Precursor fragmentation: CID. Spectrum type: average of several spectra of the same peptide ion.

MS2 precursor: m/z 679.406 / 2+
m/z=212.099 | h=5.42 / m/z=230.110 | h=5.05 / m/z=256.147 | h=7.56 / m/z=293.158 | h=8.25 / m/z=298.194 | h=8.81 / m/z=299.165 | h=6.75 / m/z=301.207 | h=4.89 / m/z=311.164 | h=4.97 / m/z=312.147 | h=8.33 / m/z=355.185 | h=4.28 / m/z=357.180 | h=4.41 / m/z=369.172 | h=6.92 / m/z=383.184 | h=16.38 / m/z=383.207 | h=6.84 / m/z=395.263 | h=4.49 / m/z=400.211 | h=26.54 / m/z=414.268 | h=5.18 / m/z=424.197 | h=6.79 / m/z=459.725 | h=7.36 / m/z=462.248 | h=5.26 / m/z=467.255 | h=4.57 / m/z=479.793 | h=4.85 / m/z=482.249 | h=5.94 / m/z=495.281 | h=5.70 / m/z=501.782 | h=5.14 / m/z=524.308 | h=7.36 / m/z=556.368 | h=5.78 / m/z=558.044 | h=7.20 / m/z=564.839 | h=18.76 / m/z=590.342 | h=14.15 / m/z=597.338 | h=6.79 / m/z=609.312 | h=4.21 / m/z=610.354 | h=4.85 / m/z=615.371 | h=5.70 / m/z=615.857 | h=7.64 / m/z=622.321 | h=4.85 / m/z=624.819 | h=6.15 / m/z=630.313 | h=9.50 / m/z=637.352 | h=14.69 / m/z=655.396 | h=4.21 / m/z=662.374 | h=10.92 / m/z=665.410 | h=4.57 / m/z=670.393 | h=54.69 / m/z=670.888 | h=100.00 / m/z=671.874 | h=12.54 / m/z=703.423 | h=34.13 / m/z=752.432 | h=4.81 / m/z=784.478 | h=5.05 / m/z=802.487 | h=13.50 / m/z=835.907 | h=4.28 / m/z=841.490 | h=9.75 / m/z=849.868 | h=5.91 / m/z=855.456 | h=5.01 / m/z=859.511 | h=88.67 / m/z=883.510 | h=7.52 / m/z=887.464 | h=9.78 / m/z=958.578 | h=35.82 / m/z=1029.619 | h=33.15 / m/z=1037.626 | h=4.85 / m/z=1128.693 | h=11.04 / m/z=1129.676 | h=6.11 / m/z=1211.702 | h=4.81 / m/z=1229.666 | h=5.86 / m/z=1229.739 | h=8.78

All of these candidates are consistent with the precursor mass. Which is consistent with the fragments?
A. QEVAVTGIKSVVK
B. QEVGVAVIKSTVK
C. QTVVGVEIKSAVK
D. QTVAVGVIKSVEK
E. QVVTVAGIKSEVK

D
Looking at matched b and y ions, we get 4 for A, 4 for B, 7 for C, 15 for D and 7 for E.

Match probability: 99%
Peak annotations:
670.888	precursor-NH3++
859.511	y8
670.393	precursor-H2O++
958.578	y9
703.423	y6
1029.619	y10
400.211	b4
564.839	y11++
383.184	b4-NH3
637.352	b7-H2O
590.342	y5
802.487	y7
1128.693	y11
841.490	y8-H2O
1229.739	y12
312.147	b3-NH3
597.338	b12-H2O++
482.249	b5-NH3
615.371	y12++
212.099	b2-H2O
462.248	y4
230.110	b2
784.478	y7-H2O
311.164	b3-H2O
479.793	y9++
1211.702	b12